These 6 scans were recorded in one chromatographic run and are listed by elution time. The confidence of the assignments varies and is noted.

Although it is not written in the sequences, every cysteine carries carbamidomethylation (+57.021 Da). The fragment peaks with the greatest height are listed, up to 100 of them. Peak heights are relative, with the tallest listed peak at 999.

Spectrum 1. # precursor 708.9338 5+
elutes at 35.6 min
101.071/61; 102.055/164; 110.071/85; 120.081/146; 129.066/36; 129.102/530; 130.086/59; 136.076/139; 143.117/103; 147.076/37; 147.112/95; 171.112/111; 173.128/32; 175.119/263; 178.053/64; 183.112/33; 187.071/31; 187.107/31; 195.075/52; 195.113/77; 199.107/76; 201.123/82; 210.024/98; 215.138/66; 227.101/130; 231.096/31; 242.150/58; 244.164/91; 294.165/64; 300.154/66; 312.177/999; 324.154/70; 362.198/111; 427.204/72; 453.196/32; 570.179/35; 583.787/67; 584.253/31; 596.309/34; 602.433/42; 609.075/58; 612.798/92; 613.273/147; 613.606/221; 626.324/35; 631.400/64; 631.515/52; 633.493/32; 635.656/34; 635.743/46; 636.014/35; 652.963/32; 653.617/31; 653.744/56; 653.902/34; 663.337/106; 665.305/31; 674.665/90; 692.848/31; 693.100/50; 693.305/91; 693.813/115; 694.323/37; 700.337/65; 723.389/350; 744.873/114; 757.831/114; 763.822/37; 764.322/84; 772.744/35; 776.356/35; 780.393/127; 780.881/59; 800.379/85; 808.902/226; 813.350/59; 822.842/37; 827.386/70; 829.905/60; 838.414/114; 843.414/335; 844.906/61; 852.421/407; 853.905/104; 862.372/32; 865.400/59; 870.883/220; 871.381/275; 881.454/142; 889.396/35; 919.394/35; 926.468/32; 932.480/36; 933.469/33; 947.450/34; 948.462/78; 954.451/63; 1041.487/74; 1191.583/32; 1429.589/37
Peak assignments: 312.177 = y2+, 852.421 = b17++, 723.389 = y6+, 843.414 = b17-H2O++, 871.381 = y16++ isotope, 175.119 = y1+, 808.902 = b16++, 613.606 = y17+++ isotope, 870.883 = y16++, 102.055 = E immonium, 613.273 = y17+++, 120.081 = F immonium, 881.454 = y8+, 227.101 = internal PE, 780.393 = b15++, 693.813 = y13++ isotope, 744.873 = b14++, 757.831 = y14++, 171.112 = internal VA, 362.198 = y6++, 663.337 = b6+, 143.117 = internal VA-CO, 693.305 = y13++, 110.071 = H immonium, 800.379 = b16-NH3++, 195.113 = internal PP, 199.107 = b2-NH3+, 427.204 = y3+, 324.154 = internal PPE, 294.165 = y2-H2O+, 101.071 = internal AG-CO, 865.400 = b8+, 813.350 = y15-H2O++, 129.066 = internal AG, 919.394 = y17++, 626.324 = y5+, 596.309 = b11++, 947.450 = b9-NH3+, 862.372 = y16-NH3++, 453.196 = internal PPEE, 187.071 = internal EG, 187.107 = internal VS, 231.096 = internal TE
Shortlist:
1) KSSFNVSDVARPEAAGSPPEEGGCTEGTPAKDHR (90%)

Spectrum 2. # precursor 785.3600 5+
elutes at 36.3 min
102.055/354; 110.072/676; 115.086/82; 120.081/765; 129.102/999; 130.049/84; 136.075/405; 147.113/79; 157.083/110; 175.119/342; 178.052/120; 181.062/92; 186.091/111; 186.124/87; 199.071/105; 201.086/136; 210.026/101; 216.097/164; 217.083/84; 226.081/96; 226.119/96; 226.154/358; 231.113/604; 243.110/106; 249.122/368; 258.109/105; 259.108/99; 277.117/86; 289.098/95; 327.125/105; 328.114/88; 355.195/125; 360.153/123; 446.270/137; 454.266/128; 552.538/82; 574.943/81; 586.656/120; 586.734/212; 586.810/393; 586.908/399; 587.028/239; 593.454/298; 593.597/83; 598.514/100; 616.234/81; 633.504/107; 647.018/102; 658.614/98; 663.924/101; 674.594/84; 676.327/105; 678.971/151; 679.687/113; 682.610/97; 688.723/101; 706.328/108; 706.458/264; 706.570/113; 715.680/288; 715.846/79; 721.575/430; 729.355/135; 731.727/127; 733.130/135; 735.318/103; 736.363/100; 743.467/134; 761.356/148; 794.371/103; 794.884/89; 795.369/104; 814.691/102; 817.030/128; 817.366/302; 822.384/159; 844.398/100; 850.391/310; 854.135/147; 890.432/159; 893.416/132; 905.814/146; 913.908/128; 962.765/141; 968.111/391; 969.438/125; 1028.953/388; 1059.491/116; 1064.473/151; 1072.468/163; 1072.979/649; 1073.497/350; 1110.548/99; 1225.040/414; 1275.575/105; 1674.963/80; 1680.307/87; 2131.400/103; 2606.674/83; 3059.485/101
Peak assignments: 120.081 = F immonium, 110.072 = H immonium, 1072.979 = y19++ isotope, 1225.040 = y22++, 968.111 = y26+++, 1028.953 = y18++, 249.122 = a2+, 102.055 = a1+, 1073.497 = b29+++, 175.119 = y1+, 817.366 = y22+++ isotope, 1072.468 = y19++, 890.432 = y8+, 446.270 = y4+, 454.266 = internal PKEV, 913.908 = y16++, 817.030 = y22+++, 969.438 = y17-H2O++, 355.195 = internal EPK, 360.153 = b3-H2O+, 259.108 = b2-H2O+, 277.117 = b2+
Shortlist:
1) EFTNQEAAEPKEVPAHSTEVGRDHNEEEGEETGLR isolated at M+1 (70%)
2) EFTN(deam)QEAAEPKEVPAHSTEVGRDHNEEEGEETGLR (10%)
3) EFTNQ(deam)EAAEPKEVPAHSTEVGRDHNEEEGEETGLR (5%)

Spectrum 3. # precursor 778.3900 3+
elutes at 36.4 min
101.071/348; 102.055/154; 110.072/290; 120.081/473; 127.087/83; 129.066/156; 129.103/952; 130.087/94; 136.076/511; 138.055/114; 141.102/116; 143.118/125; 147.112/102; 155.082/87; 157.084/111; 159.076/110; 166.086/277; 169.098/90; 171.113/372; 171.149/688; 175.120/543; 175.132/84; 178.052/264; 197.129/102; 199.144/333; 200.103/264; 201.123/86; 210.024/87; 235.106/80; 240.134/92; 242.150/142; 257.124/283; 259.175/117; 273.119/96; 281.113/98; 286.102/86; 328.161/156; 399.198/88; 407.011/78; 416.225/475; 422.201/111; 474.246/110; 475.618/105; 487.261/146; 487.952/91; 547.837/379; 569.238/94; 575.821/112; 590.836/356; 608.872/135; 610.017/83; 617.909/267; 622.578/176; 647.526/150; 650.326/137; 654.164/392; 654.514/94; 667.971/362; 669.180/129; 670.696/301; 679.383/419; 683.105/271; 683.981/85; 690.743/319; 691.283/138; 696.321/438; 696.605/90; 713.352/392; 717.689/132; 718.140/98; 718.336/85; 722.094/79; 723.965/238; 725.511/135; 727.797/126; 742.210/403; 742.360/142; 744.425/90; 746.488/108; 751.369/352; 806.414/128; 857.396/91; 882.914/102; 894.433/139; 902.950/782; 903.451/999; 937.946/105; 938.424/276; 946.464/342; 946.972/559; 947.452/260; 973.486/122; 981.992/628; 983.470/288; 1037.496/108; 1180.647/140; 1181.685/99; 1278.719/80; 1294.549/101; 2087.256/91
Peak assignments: 903.451 = y17++ isotope, 902.950 = y17++, 981.992 = y19++, 946.972 = y18++ isotope, 175.120 = y1+, 136.076 = Y immonium, 416.225 = y4+, 171.113 = b2+, 751.369 = y7+, 101.071 = Q immonium, 946.464 = y18++, 257.124 = internal GAQ, 200.103 = y4-NH3++, 328.161 = internal GAQA, 102.055 = E immonium, 487.261 = y5+, 242.150 = b3+, 894.433 = y17-NH3++, 650.326 = y6+, 143.118 = a2+, 1037.496 = y20-NH3++, 937.946 = y18-NH3++, 399.198 = y4-NH3+
Shortlist:
1) LGAQASPGSRQEGLTQTYAPSGR isolated at M+1 (45%)
2) LGAQ(deam)ASPGSRQEGLTQTYAPSGR (45%)

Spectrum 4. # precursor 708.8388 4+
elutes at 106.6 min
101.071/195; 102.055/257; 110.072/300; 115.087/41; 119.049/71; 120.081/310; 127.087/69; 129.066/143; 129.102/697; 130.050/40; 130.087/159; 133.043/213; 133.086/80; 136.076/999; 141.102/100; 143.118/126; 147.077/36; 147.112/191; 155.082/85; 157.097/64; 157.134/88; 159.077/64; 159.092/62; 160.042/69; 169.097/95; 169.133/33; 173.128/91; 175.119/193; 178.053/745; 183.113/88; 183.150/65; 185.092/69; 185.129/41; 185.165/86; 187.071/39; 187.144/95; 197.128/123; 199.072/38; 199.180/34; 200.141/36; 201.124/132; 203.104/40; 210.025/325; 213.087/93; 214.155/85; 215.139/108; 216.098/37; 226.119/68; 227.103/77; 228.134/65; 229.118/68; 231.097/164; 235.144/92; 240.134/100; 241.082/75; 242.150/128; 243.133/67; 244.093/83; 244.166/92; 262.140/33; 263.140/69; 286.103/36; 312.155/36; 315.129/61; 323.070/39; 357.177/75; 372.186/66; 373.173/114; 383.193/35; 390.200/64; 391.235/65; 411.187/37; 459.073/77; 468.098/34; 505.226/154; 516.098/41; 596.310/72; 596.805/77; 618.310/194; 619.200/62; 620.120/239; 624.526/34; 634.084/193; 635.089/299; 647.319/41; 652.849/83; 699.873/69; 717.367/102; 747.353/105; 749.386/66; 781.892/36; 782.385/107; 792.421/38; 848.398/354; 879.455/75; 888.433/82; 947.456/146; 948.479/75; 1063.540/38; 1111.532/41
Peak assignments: 136.076 = Y immonium, 129.102 = y1-H2O+, 848.398 = y7+, 110.072 = H immonium, 102.055 = E immonium, 133.043 = C(cam) immonium, 101.071 = a2+, 618.310 = y5+, 147.112 = y1+, 130.087 = y1-NH3+, 505.226 = y4+, 947.456 = y8+, 129.066 = b2+, 242.150 = b3+, 373.173 = y3-NH3+, 747.353 = y6+, 717.367 = b15++, 214.155 = a3+, 652.849 = b14++, 357.177 = b4+, 879.455 = b9+, 596.310 = b13++, 372.186 = y3-H2O+, 390.200 = y3+, 1063.540 = b11+, 792.421 = b8+, 216.098 = internal SGA, 781.892 = b16++, 262.140 = y2+
Shortlist:
1) GAIDAKVHSPSGALEECYVTEIDQDK (99%)

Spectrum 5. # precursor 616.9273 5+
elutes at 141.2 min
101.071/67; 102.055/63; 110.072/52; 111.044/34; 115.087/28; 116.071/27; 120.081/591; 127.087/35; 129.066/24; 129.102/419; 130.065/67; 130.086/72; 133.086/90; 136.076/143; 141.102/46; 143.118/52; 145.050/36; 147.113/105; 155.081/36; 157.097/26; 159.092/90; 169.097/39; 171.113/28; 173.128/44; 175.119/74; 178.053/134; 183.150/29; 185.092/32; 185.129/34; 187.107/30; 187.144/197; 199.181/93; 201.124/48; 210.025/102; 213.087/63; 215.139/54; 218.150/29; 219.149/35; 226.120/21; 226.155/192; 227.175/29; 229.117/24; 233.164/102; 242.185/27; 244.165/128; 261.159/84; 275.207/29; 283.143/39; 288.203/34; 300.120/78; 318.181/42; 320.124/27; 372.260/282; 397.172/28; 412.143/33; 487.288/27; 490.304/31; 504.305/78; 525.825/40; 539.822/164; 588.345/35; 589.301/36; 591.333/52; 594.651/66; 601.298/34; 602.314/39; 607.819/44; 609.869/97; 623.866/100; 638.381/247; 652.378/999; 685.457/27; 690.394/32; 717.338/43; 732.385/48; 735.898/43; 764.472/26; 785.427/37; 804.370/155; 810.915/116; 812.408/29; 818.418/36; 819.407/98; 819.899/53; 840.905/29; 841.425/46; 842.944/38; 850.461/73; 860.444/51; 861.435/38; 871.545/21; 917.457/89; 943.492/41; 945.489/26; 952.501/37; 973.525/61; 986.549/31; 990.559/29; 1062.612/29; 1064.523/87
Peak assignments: 652.378 = b12++, 120.081 = F immonium, 129.102 = y1-H2O+, 372.260 = y3+, 226.155 = internal PK, 539.822 = b9++, 804.370 = y7+, 147.113 = y1+, 233.164 = internal LF-CO, 623.866 = b11++, 199.181 = a2+, 917.457 = y8+, 1064.523 = y9+, 261.159 = internal LF, 300.120 = internal PSD, 504.305 = b8++, 850.461 = b16++, 130.086 = y1-NH3+, 101.071 = internal AG-CO, 213.087 = internal DP, 102.055 = E immonium, 143.118 = internal GL-CO, 201.124 = internal LS, 141.102 = internal AP-CO, 173.128 = internal LS-CO, 717.338 = y6+, 318.181 = internal FGL, 943.492 = b18-H2O++, 602.314 = y5+, 169.097 = internal AP, 952.501 = b18++, 155.081 = internal GP, 127.087 = internal GP-CO, 588.345 = b10++, 185.092 = internal PS, 840.905 = y15++, 275.207 = y2+, 227.175 = b2+, 397.172 = internal PPSD, 171.113 = internal GL, 487.288 = y4+, 320.124 = internal DFG, 764.472 = b6-NH3+, 157.097 = internal PS-CO, 129.066 = internal AG, 226.120 = internal PAG
Shortlist:
1) IIRERIPEAPAGPPSDFGLFLSDDDPKK (99%)

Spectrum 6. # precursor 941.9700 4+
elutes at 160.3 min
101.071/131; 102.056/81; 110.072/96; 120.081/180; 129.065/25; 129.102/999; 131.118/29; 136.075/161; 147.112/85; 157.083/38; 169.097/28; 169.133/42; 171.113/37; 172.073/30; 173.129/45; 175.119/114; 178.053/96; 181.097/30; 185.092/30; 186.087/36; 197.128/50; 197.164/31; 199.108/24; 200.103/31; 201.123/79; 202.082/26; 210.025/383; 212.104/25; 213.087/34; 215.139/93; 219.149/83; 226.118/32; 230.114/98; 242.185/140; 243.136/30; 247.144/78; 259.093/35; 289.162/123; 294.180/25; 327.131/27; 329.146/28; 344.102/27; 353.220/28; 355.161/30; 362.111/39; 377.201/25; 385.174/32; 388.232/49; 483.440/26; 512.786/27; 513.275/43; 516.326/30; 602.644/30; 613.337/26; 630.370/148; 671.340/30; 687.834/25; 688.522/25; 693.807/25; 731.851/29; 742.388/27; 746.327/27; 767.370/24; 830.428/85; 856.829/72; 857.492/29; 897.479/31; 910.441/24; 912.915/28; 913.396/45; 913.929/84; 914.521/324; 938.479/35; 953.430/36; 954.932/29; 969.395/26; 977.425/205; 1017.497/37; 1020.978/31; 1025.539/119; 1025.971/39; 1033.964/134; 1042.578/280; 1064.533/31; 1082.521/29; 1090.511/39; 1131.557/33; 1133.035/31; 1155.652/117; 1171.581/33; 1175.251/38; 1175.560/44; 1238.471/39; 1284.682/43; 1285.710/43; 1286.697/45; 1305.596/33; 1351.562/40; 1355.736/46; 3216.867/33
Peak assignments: 914.521 = y8+, 1042.578 = y9+, 977.425 = b16++, 136.075 = Y immonium, 630.370 = y5+, 242.185 = b2+, 1033.964 = b17++, 101.071 = Q immonium, 289.162 = y2+, 1025.539 = y9-NH3+, 1155.652 = y10+, 175.119 = y1+, 102.056 = E immonium, 388.232 = y3+, 1355.736 = y12+, 1284.682 = y11+, 513.275 = y9-NH3++, 362.111 = internal NSC, 1090.511 = b18++, 897.479 = y8-NH3+, 516.326 = y4+, 857.492 = y7+, 912.915 = b15++, 329.146 = internal QAE, 344.102 = internal NSC-H2O, 742.388 = y13++, 613.337 = y5-NH3+
Shortlist:
1) LKNSCISEEERDAYEELLTQAEIQGNINKVNR isolated at M+1 (75%)
2) LKNSCISEEERDAYEELLTQ(deam)AEIQGNINKVNR (10%)

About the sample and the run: Derived from Homo sapiens. The sample: material: peripheral blood mononuclear cells; treatment: inflammatory stimulation; extract: cytoplasmic protein fraction; method: Q Exactive, shotgun LC-MS/MS. The proteins underwent trypsin digestion. Fragmentation technique: HCD.